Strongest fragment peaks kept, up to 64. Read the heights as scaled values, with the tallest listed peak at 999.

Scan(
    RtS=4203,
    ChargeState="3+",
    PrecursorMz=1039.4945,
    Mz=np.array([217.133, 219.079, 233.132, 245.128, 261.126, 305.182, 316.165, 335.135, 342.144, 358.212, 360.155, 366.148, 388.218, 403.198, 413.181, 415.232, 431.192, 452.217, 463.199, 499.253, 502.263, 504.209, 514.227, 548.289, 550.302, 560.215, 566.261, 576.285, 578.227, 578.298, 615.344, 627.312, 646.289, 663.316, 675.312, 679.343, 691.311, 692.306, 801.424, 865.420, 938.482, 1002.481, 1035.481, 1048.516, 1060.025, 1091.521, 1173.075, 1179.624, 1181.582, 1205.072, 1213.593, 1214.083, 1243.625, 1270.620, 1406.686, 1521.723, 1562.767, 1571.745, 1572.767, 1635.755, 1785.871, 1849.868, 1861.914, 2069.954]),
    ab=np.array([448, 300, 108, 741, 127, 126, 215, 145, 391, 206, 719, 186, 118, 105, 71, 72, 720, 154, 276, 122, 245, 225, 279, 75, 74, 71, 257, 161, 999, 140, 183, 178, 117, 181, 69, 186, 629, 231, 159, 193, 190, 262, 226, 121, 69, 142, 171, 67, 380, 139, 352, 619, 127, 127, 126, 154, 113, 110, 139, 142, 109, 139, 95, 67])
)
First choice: DPFAM(+15.99)LPFIGYNVNDYLQHWLNM(+15.99)GTK [near certain, 99%]
Molecular formula: C144H206N34O40S2
Theoretical neutral mass: 3115.4572 Da
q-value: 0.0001
Protein: Phosphoenolpyruvate carboxykinase [GTP] (pckG, A3DJE3)
Residues whose order the peaks leave open: D1-F3, P7-F8, G10-V13, L17-Q18, G24-K26
Fragment ions:
217.133  internal PF-CO
219.079  internal AM(+15.99)
233.132  internal M(+15.99)L-CO
245.128  internal PF
261.126  internal M(+15.99)L
305.182  y3
316.165  internal PFA
335.135  internal GYN
342.144  b3-H2O
358.212  internal LPF
360.155  b3
366.148  internal FAM(+15.99)
388.218  y4-CH4SO
403.198  a4
413.181  b4-H2O
415.232  internal PFIG
431.192  b4
452.217  y4
463.199  internal PFAM(+15.99)
502.263  y5-CH4SO
514.227  b5-CH4SO
560.215  b5-H2O
566.261  y5
576.285  internal PFAM(+15.99)L
578.227  b5
578.298  internal PFIGY
615.344  y6-CH4SO
627.312  b6-CH4SO
663.316  a6
679.343  y6
691.311  b6
801.424  y7-CH4SO
865.420  y7
938.482  y8-CH4SO
1002.481  y8
1048.516  b9
1091.521  y18++
1179.624  y10-CH4SO
1181.582  y20-CH4SO++
1205.072  y20-NH3++
1213.593  y20++
1243.625  y10
1406.686  y11
1521.723  y12
1635.755  y13

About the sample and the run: The proteins had been digested by trypsin. Spectra were acquired by HCD fragmentation; the instrument was Q Exactive.